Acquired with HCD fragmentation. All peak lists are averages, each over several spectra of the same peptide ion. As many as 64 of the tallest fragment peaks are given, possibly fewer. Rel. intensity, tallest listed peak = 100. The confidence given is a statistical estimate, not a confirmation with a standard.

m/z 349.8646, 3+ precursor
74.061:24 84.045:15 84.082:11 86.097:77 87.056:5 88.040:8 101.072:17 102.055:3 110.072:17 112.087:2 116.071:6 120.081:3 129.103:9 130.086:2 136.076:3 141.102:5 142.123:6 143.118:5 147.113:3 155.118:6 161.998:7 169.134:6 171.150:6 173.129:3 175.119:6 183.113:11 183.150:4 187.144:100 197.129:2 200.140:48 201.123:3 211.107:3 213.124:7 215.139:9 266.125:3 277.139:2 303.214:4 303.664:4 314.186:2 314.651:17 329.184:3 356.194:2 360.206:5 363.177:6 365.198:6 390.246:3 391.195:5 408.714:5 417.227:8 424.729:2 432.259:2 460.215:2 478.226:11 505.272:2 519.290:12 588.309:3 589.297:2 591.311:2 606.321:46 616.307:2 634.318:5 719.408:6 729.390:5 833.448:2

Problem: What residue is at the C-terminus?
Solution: K (lysine).

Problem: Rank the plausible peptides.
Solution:
#1 TINLSSERK, high

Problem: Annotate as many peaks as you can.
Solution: 74.061 is y1^2, 84.045 is imm(E-H2O), 84.082 is imm(K-NH3), 86.097 is imm(L/I), 87.056 is imm(N), 102.055 is imm(E), 112.087 is imm(R-NH3), 129.103 is y1-H2O, 130.086 is y1-NH3, 147.113 is y1, 173.129 is int LS-CO, 183.113 is int LS-H2O, 187.144 is a2, 197.129 is b2-H2O, 201.123 is int LS, 215.139 is b2, 303.214 is y2, 303.664 is y5^2, 329.184 is b3, 360.206 is y6^2, 408.714 is y7-NH3^2, 417.227 is y7^2, 432.259 is y3, 460.215 is int SSER, 519.290 is y4, 588.309 is y5-H2O, 589.297 is y5-NH3, 606.321 is y5, 719.408 is y6, 833.448 is y7

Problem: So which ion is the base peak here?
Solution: The identity of the m/z 187.144 peak is a2: the first 2 residues (TI), charge 1+, minus CO.

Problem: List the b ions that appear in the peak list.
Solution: b2 and b3.